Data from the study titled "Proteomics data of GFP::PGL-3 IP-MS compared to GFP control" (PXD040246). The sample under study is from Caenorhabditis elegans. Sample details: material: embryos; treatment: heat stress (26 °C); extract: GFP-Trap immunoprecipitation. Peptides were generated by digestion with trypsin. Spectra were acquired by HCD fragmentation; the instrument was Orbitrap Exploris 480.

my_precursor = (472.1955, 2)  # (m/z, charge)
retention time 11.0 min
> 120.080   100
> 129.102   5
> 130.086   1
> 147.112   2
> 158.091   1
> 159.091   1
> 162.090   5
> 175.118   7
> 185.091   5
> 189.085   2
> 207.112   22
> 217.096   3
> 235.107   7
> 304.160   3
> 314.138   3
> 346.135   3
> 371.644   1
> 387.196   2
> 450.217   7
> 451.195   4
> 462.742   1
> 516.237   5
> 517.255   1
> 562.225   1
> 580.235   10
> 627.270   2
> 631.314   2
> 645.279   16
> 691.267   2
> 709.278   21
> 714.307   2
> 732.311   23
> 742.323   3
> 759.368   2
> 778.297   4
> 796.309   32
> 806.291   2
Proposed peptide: FSEEM[+15.9949]ER [99%]
Formula: C38H58N10O16S
Bonds covered: 6 of 6
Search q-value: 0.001
From protein: HoloCentric chromosome binding Protein (hcp-1, O76447)
Protein positions: 382-388
Organism: Caenorhabditis elegans
Measured neutral mass: 942.376 Da
Fragment ions: 175.118: y1, 304.160: y2, 451.195: y3, 580.235: y4, 709.278: y5, 796.309: y6, 235.107: b2, 158.091: y1-17, 387.196: y3-64, 516.237: y4-64, 562.225: y4-18, 645.279: y5-64, 691.267: y5-18, 732.311: y6-64, 778.297: y6-18, 217.096: b2-18, 346.135: b3-18, 207.112: a2, 120.080: F immonium